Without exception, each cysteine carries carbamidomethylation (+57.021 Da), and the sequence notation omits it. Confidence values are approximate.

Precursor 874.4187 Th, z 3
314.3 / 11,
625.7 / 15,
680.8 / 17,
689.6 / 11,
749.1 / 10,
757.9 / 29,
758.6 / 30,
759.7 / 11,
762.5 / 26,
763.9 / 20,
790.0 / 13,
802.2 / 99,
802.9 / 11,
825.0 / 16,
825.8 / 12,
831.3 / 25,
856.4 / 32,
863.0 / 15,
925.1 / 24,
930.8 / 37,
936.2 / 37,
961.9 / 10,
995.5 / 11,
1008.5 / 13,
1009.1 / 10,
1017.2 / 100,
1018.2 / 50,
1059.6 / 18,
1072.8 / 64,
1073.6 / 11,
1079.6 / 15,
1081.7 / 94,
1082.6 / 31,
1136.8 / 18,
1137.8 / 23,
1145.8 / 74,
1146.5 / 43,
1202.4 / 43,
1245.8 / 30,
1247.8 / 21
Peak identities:
y(6) 762.5
y(10)(2+) 625.7
y(11)(2+) 689.6
y(12)(2+) 757.9
y(16)(2+) 1017.2
y(17)(2+) 1081.7
y(18)(2+) 1145.8
y(19)(2+) 1202.4
y(19)(3+) 802.2
y(20)(2+) 1245.8
b(15)(2+) 930.8
y(12)-18(2+) 749.1
b(3)-18 314.3
a(9) 1079.6
Plausible peptides:
1. MSIQEYELIHQDKEDEGCLRK (0.90)
Modifications: only the fixed ones
Precursor error: +3.1 ppm
Bonds covered: 9 of 20
Protein: Phosducin (Pdc, P20942)
Organism: Rattus norvegicus
Neutral mass: 2620.234 Da
Residues the ladder does not order: Y6-I9, D12-D15, E16-K21

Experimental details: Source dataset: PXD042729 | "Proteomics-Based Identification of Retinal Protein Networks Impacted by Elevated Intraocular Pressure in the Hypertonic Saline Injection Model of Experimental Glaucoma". This sample is of Rattus norvegicus origin. Experimental condition: strain: Brown Norway; material: retina; health: ocular hypertension; treatment: hypertonic saline episcleral vein injection; time: 3 weeks after ocular hypertension. The proteins were cleaved with trypsin. The peptides were measured on LTQ Orbitrap Velos. Expect fragment mass errors of up to 0.5 m/z.